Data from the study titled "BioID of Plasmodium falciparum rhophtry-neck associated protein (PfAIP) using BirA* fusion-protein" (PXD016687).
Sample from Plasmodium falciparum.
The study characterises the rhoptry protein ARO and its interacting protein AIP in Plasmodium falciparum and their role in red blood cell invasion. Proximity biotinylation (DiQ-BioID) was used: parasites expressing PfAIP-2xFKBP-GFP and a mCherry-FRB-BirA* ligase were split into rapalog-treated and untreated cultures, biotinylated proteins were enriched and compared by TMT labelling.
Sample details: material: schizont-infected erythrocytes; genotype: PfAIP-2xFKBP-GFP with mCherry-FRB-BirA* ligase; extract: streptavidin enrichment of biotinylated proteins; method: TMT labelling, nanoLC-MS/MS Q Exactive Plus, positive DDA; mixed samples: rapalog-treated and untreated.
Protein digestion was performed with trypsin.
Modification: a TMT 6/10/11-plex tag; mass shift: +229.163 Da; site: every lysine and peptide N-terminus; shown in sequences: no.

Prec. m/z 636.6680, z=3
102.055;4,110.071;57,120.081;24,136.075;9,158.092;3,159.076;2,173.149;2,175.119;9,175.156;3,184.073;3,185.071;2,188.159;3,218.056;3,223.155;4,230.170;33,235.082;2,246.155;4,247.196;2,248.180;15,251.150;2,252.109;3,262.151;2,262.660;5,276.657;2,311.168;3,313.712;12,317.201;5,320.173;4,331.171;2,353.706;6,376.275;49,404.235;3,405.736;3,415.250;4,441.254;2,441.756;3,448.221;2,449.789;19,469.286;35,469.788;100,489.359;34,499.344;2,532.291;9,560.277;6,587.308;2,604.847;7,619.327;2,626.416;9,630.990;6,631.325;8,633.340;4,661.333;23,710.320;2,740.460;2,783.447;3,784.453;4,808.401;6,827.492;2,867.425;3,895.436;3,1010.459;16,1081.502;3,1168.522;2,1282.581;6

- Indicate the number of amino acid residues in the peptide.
  Peptide length = 13 residues.

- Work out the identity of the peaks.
  376.275 y1 +K
489.359 y2 +I
626.416 y3 +H
313.712 y3++
740.460 y4 +N
827.492 y5 +S
317.201 b1 +S
404.235 b2 +S
532.291 b3 +Q
661.333 b4 +E
808.401 b5 +F
895.436 b6 +S
1010.459 b7 +D
1081.502 b8 +A
1168.522 b9 +S
1282.581 b10 +N
710.320 b11++ +H
405.736 y5-NH3++
441.254 y6-NH3++
633.340 a4
630.990 parent-NH3+++
159.076 internal-AS
223.155 internal-HI-CO
251.150 internal-HI
252.109 internal-NH
102.055 imm E
110.071 imm H
120.081 imm F
230.170 whole tag
631.325 parent-NH3+++ isotope

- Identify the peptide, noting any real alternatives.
  SSQEFSDASNHIK (0.99)